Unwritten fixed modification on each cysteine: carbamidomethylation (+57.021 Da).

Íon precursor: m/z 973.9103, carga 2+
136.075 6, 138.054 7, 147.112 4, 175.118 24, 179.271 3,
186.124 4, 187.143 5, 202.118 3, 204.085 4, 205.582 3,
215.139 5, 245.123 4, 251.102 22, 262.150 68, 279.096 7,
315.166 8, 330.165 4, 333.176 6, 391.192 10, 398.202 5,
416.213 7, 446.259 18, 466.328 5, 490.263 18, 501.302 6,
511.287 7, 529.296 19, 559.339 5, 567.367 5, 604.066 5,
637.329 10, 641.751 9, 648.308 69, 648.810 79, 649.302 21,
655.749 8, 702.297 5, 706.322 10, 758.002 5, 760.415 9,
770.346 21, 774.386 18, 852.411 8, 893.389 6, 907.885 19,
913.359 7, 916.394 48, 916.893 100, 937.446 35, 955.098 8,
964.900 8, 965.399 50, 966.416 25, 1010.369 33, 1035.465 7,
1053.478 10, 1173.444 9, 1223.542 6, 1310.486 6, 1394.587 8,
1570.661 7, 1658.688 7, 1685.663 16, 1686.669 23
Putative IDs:
* DYEEDSRDYHFVESR [0.99]
Modified residues: none | Mass error: -0.9 ppm | Explained intensity: 69% | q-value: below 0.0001 | Protein match: DLG1 (MEDL_20733, A0A8S3RHZ5) | Protein positions: 734-748 | Organism: Mytilus edulis | Observed mass: 1945.806 Da | Order not fixed by the main ion series: E4-D5, S6-D8
Labelled peaks:
m/z 175.118: y1
m/z 262.150: y2
m/z 391.192: y3
m/z 490.263: y4
m/z 637.329: y5
m/z 774.386: y6
m/z 937.446: y7
m/z 648.308: y10²⁺
m/z 770.346: y12²⁺
m/z 916.394: y14²⁺
m/z 279.096: b2
m/z 1010.369: b8
m/z 1310.486: b10
m/z 655.749: b10²⁺
m/z 1685.663: b13
m/z 245.123: y2-NH3
m/z 907.885: y14-NH3²⁺
m/z 251.102: a2
m/z 964.900: p-H2O²⁺
m/z 965.399: p-NH3²⁺
m/z 136.075: immonium Y
m/z 648.810: y10²⁺ isotope
m/z 916.893: y14²⁺ isotope
m/z 1686.669: b13 isotope

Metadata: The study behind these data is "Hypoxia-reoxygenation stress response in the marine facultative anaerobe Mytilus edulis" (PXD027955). Source organism: Mytilus edulis. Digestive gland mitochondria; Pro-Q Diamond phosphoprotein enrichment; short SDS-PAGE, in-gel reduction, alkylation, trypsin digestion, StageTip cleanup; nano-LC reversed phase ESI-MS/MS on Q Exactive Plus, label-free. Conditions of this sample: material: digestive gland mitochondria; extract: phosphoprotein enrichment; treatment: normoxic control. Enzymatic digestion was performed using trypsin.